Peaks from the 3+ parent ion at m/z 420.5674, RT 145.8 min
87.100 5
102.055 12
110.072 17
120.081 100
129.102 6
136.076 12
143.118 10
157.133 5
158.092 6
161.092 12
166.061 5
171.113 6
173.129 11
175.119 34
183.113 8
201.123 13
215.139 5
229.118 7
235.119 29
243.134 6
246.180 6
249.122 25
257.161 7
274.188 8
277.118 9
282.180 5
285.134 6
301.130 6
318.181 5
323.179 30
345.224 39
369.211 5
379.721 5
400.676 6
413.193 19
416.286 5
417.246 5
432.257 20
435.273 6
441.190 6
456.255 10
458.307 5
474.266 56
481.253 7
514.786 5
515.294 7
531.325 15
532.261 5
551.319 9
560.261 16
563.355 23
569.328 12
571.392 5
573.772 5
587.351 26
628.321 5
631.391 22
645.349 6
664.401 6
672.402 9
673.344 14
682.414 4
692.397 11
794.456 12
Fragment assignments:
y1 +R	175.119
y2 +V	274.188
y3 +A	345.224
y4 +E	474.266
y5 +L	587.351
b3 +FQH	413.193
b4 +F	560.261
b5 +L	673.344
y1-NH3	158.092
y2-NH3	257.161
y4-H2O	456.255
a5	645.349
int(AV-CO)	143.118
int(AV)	171.113
int(LE-CO)	215.139
int(LE)	243.134
int(HF)	285.134
immonium E	102.055
immonium H	110.072
immonium F	120.081
Peptide: FQHFLLEAVR
How sure: near certain
Mods: none | Explained intensity: 49% | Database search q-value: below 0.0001 | Precursor neutral mass: 1258.680 Da

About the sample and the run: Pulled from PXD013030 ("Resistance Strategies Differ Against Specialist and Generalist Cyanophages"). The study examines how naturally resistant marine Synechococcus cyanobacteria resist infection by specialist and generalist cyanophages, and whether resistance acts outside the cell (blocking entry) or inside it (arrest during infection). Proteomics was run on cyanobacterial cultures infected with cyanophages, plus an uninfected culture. Conditions of this sample: organism: Synechococcus; treatment: uninfected. Peptides were generated by digestion with trypsin. Instrument: Q Exactive; fragmentation: HCD.